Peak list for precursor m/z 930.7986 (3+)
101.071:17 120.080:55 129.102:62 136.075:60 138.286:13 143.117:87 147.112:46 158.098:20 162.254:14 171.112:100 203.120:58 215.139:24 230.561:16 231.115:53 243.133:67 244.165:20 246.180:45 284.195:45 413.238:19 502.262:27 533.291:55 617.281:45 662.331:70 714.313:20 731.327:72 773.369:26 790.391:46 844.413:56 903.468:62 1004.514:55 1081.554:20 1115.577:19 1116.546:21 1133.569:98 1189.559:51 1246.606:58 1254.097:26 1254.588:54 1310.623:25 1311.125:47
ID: AVIESESSVERDELLETLQEGTEVK (prob. 99%)
Modified residues: none | Monoisotopic mass: 2789.3818 Da | Matched intensity: 58% | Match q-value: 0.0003 | From protein: 30S ribosomal protein S1 (VC_1915, Q9KQT3) | Residues: 172-196 | Species: Vibrio cholerae
Marked peaks: 101.071: Q immonium, 129.102: y1-H2O, 143.117: a2, 147.112: y1, 171.112: b2, 215.139: internal TL, 243.133: internal IE, 246.180: y2, 284.195: b3, 413.238: b4, 533.291: y5, 662.331: y6, 773.369: y7-NH3, 790.391: y7, 903.468: y8, 1004.514: y9, 1116.546: y10-NH3, 1133.569: y10, 1254.097: y22^2, 1254.588: y22^2 isotope

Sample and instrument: The sample under study is from Vibrio cholerae O1 biovar El Tor str. N16961. Co-immunoprecipitation proteomics to identify proteins binding the small protein VcdP in Vibrio cholerae. Wild-type cells carrying an empty vector control or a SPA-tagged VcdP over-expression plasmid were pulled down with anti-FLAG antibody, in three replicates each. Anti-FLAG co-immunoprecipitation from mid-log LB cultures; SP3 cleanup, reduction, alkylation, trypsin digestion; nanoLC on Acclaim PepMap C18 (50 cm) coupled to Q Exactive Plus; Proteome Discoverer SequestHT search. Sample details: material: cell lysate immunoprecipitate; genotype: wild type with empty vector control; treatment: anti-FLAG pull-down; medium: LB; time: mid-log phase. Enzyme: trypsin. Run on Q Exactive Plus, fragmented with HCD.